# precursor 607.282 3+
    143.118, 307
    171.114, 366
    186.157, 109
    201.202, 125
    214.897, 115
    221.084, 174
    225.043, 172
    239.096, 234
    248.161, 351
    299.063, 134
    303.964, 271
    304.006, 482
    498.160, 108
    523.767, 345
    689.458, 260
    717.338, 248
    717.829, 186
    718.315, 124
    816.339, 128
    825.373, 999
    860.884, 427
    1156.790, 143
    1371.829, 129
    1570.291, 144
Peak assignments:
a2+: 143.12
b2+: 171.11
y2+: 248.16
y9++: 523.77
y12++: 717.34
y14++: 825.37
y15++: 860.88
Assignment: VASEEEEPRQSSQDTK
Assignment confidence: fairly confident
Lower-ranked matches: n/a
Theoretical neutral mass: 1818.8232 Da
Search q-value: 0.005
Protein match: RCSD domain containing 1 (RCSD1, A0AAA9TXA5)
Protein's organism: Bos taurus
Neutral mass: 1818.824 Da
Stretches of unproven order: S3-E4, P8-D14, T15-K16

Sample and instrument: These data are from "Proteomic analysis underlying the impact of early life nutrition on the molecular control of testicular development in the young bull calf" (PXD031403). The biological material was derived from Bos taurus. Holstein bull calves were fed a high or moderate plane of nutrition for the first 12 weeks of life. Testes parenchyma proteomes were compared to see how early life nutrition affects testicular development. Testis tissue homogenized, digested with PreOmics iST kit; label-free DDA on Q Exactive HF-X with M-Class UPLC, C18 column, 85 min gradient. The sample: material: testes parenchyma. Digested with trypsin. Tandem mass spectra were obtained by HCD.